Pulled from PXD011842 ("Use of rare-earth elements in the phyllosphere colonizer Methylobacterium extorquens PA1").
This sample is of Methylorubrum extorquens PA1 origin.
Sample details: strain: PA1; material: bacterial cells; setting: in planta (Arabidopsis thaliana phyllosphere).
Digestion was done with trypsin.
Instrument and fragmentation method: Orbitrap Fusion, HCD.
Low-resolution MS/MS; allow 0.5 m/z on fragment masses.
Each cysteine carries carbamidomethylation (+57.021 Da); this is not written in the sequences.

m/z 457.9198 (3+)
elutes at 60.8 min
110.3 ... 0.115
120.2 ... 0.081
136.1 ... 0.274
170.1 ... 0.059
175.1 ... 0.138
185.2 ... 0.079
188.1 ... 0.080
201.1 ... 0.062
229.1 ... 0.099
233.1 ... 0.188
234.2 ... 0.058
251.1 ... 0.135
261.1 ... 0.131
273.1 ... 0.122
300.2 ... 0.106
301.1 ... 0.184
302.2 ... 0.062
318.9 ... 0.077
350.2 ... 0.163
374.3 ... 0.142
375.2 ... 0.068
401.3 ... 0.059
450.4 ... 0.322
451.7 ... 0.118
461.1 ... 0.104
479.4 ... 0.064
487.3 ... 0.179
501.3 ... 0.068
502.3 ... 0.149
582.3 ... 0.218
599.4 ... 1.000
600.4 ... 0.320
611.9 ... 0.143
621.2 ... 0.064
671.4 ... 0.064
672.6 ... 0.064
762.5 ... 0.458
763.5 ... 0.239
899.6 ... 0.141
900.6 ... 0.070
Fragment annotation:
ion	m/z
y1 +R	175.1
y3 +LL	401.3
y3²⁺	201.1
y4 +T	502.3
y5²⁺ +P	300.2
y6 +Y	762.5
y7 +H	899.6
y7²⁺	450.4
y10²⁺ +EVL	621.2
b2 +ME	261.1
y10-H2O²⁺	611.9
a2	233.1
a5 or y5-NH3	582.3
y5 or b10²⁺	599.4
imm(H)	110.3
imm(Y)	136.1
y6 iso1	763.5
y7 iso1	900.6
Leading candidate: MEVLHYPTLLR
Probability: 0.99
Mods: none | Molecular formula: C63H102N16O16S | Theoretical neutral mass: 1370.7380 Da | Mass error: -0.3 ppm | Share of listed intensity explained: 62% | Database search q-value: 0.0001 | Neutral mass: 1370.738 Da